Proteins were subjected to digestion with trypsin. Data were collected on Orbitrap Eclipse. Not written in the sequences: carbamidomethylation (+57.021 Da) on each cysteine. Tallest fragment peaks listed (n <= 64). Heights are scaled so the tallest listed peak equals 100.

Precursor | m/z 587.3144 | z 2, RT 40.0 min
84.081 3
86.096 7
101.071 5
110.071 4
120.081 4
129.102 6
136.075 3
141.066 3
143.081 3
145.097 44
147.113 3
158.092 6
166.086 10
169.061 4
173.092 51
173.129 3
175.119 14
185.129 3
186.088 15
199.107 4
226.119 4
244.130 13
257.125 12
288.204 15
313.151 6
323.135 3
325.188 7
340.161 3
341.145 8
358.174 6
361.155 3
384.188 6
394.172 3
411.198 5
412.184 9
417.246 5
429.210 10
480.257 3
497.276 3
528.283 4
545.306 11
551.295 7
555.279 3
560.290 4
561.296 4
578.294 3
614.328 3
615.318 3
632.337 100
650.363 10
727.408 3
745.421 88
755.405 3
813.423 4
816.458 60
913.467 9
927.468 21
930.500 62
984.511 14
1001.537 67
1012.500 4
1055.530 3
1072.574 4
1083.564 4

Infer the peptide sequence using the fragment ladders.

Precursor m/z = 587.3144, charge = 2+, neutral mass = 1172.614 Da.

y-ion series, C-terminus onward, starting at 19.018 (water plus a proton):
y1 175.119: +156.101 = R
y2 288.204: +113.085 = L/I
y3 417.246: +129.042 = E
y4 545.306: +128.060 = Q
y5 632.337: +87.031 = S
y6 745.421: +113.084 = L/I
y7 816.458: +71.037 = A
y8 930.500: +114.042 = N
y9 1001.537: +71.037 = A
y10 1072.574: +71.037 = A
End of the y ladder to MH+: 101.05 = T

b-ion series, N-terminus onward, starting at 1.007 (a proton):
b2 173.092: +172.085 = a gap, perhaps A + T
b3 244.130: +71.038 = A
b4 358.174: +114.044 = N
b5 429.210: +71.036 = A

The peptide that matches is TAANALSQELR, with a calculated mass of 1172.615 Da. These steps cannot tell L from I.

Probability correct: 0.99
Ion assignments: 175.119 [y1 +R], 288.204 [y2 +L], 417.246 [y3 +E], 545.306 [y4 +Q], 632.337 [y5 +S], 745.421 [y6 +L], 816.458 [y7 +A], 930.500 [y8 +N], 1001.537 [y9 +A], 1072.574 [y10 +A], 173.092 [b2 +TA], 244.130 [b3 +A], 358.174 [b4 +N], 429.210 [b5 +A], 158.092 [y1-NH3], 528.283 [y4-NH3], 614.328 [y5-H2O], 727.408 [y6-H2O], 913.467 [y8-NH3], 984.511 [y9-NH3], 226.119 [b3-H2O], 340.161 [b4-H2O], 341.145 [b4-NH3], 411.198 [b5-H2O], 412.184 [b5-NH3], 145.097 [a2], 143.081 [internal AA], 185.129 [internal AL], 186.088 [internal AN], 257.125 [internal AAN], 86.096 [Imm-L/I], 101.071 [Imm-Q]